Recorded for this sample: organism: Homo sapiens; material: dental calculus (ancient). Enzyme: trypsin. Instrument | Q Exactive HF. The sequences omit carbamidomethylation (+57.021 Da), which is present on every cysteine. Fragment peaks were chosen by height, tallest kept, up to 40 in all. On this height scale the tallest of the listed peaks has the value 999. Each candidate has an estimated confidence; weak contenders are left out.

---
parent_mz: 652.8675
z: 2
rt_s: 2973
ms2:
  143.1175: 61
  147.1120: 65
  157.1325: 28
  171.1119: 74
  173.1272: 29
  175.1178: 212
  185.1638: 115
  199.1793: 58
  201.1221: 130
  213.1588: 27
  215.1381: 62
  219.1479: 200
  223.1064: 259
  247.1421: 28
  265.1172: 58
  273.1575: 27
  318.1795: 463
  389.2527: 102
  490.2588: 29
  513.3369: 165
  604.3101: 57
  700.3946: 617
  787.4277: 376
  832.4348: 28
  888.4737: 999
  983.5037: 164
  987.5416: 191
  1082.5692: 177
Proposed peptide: LGFVTSPLGSAGAK
Posterior probability: 0.99
PTMs: none
Calculated mass: 1303.7136 Da
Mass error: +5.2 ppm
Bond coverage: 7 of 13
Residues the ladder does not order: L1-G2, P7-L8, G9-A13
Fragment matches:
y1	147.1120
y6	490.2588
y8	700.3946
y9	787.4277
y10	888.4737
y11	987.5416
b2	171.1119
b3	318.1795
y2-NH3	201.1221
a2	143.1175
FV-CO internal	219.1479
FV internal	247.1421